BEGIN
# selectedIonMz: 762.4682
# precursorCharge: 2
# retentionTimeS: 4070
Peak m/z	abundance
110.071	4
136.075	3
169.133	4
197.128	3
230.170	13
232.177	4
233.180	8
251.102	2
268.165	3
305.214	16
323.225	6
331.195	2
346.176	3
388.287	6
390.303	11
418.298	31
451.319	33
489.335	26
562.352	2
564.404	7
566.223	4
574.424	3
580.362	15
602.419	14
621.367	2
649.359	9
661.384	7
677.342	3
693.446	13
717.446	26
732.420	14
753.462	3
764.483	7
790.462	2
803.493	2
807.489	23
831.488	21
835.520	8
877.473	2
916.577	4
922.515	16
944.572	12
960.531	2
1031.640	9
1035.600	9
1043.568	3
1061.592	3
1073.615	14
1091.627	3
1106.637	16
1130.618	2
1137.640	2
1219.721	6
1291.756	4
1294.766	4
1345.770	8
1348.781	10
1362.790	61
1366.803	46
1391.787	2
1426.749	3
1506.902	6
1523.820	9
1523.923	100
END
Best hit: [TMTpro]-LAIDNLEK[TMTpro], probability 99%
Modifications: a TMTpro tag on the N-terminus and a TMTpro tag on K8
Calculated mass: 1522.9216 Da
Mass error: +0.2 ppm
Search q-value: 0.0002
From protein: Vesicle transport protein SEC20 (Bnip1, Q8VHI8)
Residues: 104-111
Taxon: Rattus norvegicus
Identified fragments:
- 305.214: tag ion
- 390.303: a(1)
- 418.298: b(1)
- 451.319: y(1)
- 489.335: b(2)
- 562.352: y(2)-H2O
- 574.424: a(3)
- 580.362: y(2)
- 602.419: b(3)
- 693.446: y(3)
- 717.446: b(4)
- 753.462: precursor-H2O^2+
- 790.462: y(4)-NH3
- 803.493: a(5)
- 807.489: y(4)
- 831.488: b(5)
- 916.577: a(6)
- 922.515: y(5)
- 944.572: b(6)
- 1035.600: y(6)
- 1073.615: b(7)
- 1106.637: y(7)
- 1523.923: precursor

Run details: The sample comes from Rattus norvegicus. Conditions of this sample: material: hippocampus; time: aged (70 weeks old at start); tmt mix: ethanol gavage and water gavage rats; fraction: 17. The protease used was trypsin. Source instrument: Q Exactive HF.